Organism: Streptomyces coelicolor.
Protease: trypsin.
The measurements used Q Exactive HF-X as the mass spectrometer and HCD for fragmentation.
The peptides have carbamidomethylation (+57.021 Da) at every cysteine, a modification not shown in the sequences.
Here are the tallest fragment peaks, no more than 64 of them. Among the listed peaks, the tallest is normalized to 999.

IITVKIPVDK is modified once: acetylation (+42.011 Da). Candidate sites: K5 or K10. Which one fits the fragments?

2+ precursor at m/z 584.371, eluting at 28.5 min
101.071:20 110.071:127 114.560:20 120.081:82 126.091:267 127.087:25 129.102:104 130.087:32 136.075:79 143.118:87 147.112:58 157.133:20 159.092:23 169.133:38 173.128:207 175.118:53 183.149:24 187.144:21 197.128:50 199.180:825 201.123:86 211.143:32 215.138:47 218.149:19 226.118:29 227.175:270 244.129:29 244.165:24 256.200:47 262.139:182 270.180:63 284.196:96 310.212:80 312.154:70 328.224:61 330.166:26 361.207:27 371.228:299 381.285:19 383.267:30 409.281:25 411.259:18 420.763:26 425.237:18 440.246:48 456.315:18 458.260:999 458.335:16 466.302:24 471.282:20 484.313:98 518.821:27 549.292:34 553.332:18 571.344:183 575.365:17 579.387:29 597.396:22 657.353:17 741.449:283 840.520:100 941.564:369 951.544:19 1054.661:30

The site of modification is K5; the peptide is IITVK[Acetyl]IPVDK. Judged by y(2)+ at 262.139, y(4)+ at 458.260 and y(5)+ at 571.344, the fit is to K5 and not to K10.

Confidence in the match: high
What each peak is:
  126.091 imm K(ac)-NH3
  129.102 y(1)-H2O+
  130.087 y(1)-NH3+
  143.118 imm K(ac)
  147.112 y(1)+
  169.133 int PV-CO
  173.128 int TV-CO
  183.149 int IP-CO
  187.144 int IT-CO
  197.128 int PV
  199.180 a(2)+
  201.123 int TV
  211.143 int IP
  215.138 int IT
  227.175 b(2)+
  244.129 y(2)-H2O+
  256.200 int K[Acetyl]I-CO
  262.139 y(2)+
  270.180 int VK[Acetyl]
  284.196 int K[Acetyl]I
  310.212 b(3)-H2O+
  312.154 int PVD
  328.224 b(3)+
  361.207 y(3)+
  371.228 y(6)++
  383.267 int VK[Acetyl]I
  409.281 b(4)-H2O+
  420.763 y(7)++
  425.237 int IPVD
  440.246 y(4)-H2O+
  458.260 y(4)+
  471.282 y(8)++
  484.313 int ITVK[Acetyl]
  518.821 y(9)-H2O++
  553.332 y(5)-H2O+
  571.344 y(5)+
  575.365 parent-H2O++
  579.387 b(5)-H2O+
  597.396 b(5)+
  741.449 y(6)+
  840.520 y(7)+
  941.564 y(8)+